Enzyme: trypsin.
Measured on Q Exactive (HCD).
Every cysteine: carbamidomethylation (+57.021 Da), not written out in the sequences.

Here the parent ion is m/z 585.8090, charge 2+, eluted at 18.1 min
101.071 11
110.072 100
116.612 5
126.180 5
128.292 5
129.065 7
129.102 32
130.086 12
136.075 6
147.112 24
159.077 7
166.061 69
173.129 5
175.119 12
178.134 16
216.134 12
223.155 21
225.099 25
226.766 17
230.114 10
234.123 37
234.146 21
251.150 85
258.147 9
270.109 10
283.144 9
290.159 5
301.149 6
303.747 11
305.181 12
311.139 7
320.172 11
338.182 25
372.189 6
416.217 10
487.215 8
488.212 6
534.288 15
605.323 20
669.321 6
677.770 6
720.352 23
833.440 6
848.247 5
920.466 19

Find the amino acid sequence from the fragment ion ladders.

Given a precursor m/z of 585.8090 and a charge of 2+, the neutral mass equals 1169.603 Da.

y ions read from the C-terminal end; the starting point is water plus a proton (19.018):
y1 147.112: +128.094 = K
y2 234.146: +87.034 = S
y3 305.181: +71.035 = A
y5 534.288: +229.107 = a gap (could be Q + T, in either order)
y6 605.323: +71.035 = A
y7 720.352: +115.029 = a mass that would fit D
y8 833.440: +113.088 = L/I
y9 920.466: +87.026 = S
Delta mass, final y ion to intact peptide (MH+): 250.14 = a gap (could be H + L/I, in either order)

b ladder from the N-terminus, baseline proton = 1.007:
b2 251.150: +250.143 = a gap (could be H + L/I, in either order)
b3 338.182: +87.032 = S

Combined: [250.143]SL[115.029]A[229.107]ASK. These steps give only the mass of each gap. Mass does not tell L from I, so L stands for either.

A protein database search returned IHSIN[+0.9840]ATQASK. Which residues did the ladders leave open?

The gap of 250.143 is IH, calculated 250.143.
The gap of 115.029 is N[+0.9840], calculated 115.027.
The gap of 229.107 is TQ, calculated 229.106.
Calculated mass 1169.604 Da; observed 1169.603 Da.

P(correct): 99%
Ions assigned:
immonium Q	101.071
immonium H	110.072
y1-H2O	129.102
y1-NH3	130.086
y1	147.112
internal AS	159.077
y2-H2O	216.134
a2	223.155
internal HS	225.099
internal TQ	230.114
y2	234.146
b2	251.150
internal ATQ	301.149
y3	305.181
b3-H2O	320.172
b3	338.182
internal ATQA	372.189
y4-NH3	416.217
y5	534.288
y6	605.323
y7	720.352
y8	833.440
y9	920.466